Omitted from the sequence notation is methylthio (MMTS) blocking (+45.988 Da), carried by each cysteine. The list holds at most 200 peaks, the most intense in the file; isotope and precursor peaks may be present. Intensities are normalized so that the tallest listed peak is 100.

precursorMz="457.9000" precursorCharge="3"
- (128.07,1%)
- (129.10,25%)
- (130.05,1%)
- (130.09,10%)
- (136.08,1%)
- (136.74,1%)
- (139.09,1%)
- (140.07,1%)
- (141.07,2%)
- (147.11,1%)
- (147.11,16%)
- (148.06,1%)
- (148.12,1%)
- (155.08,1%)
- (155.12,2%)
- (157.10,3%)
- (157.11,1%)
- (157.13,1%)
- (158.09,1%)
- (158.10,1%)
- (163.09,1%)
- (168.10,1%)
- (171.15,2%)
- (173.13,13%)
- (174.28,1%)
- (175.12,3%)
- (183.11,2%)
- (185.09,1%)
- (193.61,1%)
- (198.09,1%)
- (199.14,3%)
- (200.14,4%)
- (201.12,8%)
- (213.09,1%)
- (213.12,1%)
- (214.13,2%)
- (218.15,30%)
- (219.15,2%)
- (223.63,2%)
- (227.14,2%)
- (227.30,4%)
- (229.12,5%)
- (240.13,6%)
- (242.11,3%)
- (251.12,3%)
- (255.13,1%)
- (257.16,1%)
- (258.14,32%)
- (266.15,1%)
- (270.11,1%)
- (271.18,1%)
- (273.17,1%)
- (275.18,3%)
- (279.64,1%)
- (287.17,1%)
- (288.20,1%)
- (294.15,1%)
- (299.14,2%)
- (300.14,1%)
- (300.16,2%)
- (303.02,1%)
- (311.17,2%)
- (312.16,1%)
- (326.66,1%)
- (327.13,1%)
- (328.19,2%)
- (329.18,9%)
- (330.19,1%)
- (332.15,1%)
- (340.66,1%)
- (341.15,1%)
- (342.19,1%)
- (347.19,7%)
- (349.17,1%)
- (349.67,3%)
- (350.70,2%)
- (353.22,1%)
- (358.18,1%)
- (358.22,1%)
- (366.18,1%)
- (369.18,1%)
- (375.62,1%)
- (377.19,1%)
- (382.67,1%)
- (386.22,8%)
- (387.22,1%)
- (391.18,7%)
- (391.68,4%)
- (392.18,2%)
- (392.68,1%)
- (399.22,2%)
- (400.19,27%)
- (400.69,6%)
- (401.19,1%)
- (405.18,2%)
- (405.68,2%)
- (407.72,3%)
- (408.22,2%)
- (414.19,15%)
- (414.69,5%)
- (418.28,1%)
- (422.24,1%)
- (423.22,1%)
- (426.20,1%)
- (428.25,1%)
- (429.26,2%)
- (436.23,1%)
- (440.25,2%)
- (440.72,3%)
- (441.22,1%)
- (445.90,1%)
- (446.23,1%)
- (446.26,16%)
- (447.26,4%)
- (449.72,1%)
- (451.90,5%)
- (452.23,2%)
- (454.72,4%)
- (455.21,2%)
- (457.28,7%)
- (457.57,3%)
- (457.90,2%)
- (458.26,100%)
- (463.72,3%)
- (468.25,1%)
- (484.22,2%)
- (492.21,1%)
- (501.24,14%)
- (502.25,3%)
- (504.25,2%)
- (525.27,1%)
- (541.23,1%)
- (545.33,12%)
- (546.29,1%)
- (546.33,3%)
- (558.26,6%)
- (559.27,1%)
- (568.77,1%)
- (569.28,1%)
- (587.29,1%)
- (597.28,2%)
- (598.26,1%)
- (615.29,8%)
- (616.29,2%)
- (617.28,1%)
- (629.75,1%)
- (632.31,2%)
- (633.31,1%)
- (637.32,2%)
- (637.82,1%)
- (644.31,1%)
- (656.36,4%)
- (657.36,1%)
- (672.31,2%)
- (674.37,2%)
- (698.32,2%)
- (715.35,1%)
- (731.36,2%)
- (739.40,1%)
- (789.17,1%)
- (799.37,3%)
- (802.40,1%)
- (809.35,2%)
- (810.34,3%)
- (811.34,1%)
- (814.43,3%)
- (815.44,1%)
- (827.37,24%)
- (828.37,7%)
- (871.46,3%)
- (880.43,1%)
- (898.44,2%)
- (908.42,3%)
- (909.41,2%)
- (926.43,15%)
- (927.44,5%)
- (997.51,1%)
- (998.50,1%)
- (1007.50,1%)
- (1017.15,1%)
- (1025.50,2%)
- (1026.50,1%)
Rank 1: RTQDGGT[-18.0106]EVVEAK
ID confidence: 0.90
Modified residues: dehydration on T7; Formula: C56H94N18O22; Calculated mass: 1370.6790 Da; Precursor mass error: -0.6 ppm; Bonds covered: 10 of 12; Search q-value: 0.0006
Annotation: 218.15 is y2, 129.10 is y1-H2O, 827.37 is b8, 446.26 is y4, 147.11 is y1, 926.43 is b9, 414.19 is b8++, 501.24 is b4, 545.33 is y5, 130.09 is y1-NH3, 329.18 is y3-H2O, 386.22 is b3, 615.29 is b6, 201.12 is y2-NH3, 828.37 is b8 M+1, 347.19 is y3, 558.26 is b5, 229.12 is int. EV, 414.69 is b8++ M+1, 927.44 is b9 M+1, 451.90 is precursor-H2O+++, 447.26 is y4 M+1, 454.72 is b9-H2O++, 656.36 is y6-H2O, 200.14 is y2-H2O, 199.14 is int. VV, 810.34 is b8-NH3, 908.42 is b9-H2O, 799.37 is a8, 546.33 is y5 M+1, 251.12 is b4++, 814.43 is y8, 463.72 is b9++, 407.72 is y8++, 871.46 is y9, 349.67 is b7++, 502.25 is b4 M+1, 171.15 is int. VV-CO, 674.37 is y6, 328.19 is int. EVV, 597.28 is b6-H2O, 405.68 is b8-NH3++, 452.23 is precursor-H2O+++ M+1, 1025.50 is b10, 909.41 is b9-NH3, 399.22 is int. VVEA, 457.90 is precursor+++, 504.25 is b10-H2O++, 809.35 is b8-H2O, 898.44 is a9, 616.29 is b6 M+1, 219.15 is y2 M+1, 405.18 is b8-H2O++, 408.22 is y8++ M+1, 455.21 is b9-H2O++ M+1, 484.22 is b4-NH3, 698.32 is b7, 223.63 is y4++, 300.16 is int. VEA, 141.07 is int. GT[-18.0106], 568.77 is b11-H2O++, 330.19 is y3-H2O M+1, 270.11 is int. GT[-18.0106]E, 587.29 is a6, 312.16 is int. T[-18.0106]EV, 294.15 is int. T[-18.0106]EV-H2O, 1026.50 is b10 M+1, 193.61 is b3++, 185.09 is int. T[-18.0106]E-CO, 598.26 is b6-NH3, 387.22 is b3 M+1, 358.22 is a3, 1007.50 is b10-H2O, 559.27 is b5 M+1, 428.25 is y4-H2O, 273.17 is y5++, 811.34 is b8-NH3 M+1, 279.64 is b5++, 148.12 is y1 M+1, 198.09 is int. GGT[-18.0106], 213.09 is int. T[-18.0106]E, 541.23 is b5-NH3, 327.13 is int. GGT[-18.0106]E, 997.51 is a10, 341.15 is b7-NH3++, 657.36 is y6-H2O M+1, 436.23 is y9++, 739.40 is y7-H2O, 340.66 is b7-H2O++

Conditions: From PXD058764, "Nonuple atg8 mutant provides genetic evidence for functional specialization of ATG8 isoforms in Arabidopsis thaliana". The sample was sourced from Arabidopsis thaliana. Conditions of this sample: strain: Col-0; material: seedlings, 7-day-old; extract: streptavidin pull-down of biotinylated proteins, on-bead trypsin digest. Enzyme used for proteolysis: trypsin. For these measurements the instrument was Orbitrap Exploris 480 and fragmentation was done by HCD.